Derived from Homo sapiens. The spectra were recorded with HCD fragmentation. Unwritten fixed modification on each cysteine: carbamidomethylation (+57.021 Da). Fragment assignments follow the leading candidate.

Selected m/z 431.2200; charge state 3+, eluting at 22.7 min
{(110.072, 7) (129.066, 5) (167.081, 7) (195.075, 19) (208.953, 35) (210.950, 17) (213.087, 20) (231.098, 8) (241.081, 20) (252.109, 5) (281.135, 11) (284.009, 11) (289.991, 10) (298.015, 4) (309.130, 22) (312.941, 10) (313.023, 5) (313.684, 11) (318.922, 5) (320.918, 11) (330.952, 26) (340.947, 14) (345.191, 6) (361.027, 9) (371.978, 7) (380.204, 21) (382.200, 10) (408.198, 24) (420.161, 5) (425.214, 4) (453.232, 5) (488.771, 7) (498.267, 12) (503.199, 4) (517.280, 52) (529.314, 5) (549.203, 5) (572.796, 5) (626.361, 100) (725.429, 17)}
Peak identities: y_4 at 529.314 | y_5 at 626.361 | y_5 2+ at 313.684 | y_6 at 725.429 | y_9 2+ at 488.771 | y_10 2+ at 517.280 | y_10 3+ at 345.191 | y_11-H2O 2+ at 572.796 | b_2-H2O at 241.081 | b_6-H2O at 549.203 | a_2 at 231.098 | p-H2O 3+ at 425.214 | internal-GGH at 252.109 | internal-GGGH at 309.130 | imm H at 110.072
Best hit: EEGGGHVPERPK (0.90)
Modifications: none
Theoretical neutral mass: 1290.6317 Da
Share of listed intensity explained: 47%
Cleavages seen: 5 of 11
Protein: Lymphocyte-specific protein 1 (LSP1, P33241)
Organism: Homo sapiens
Precursor neutral mass: 1290.638 Da
Stretches of unproven order: G4-H6, E9-K12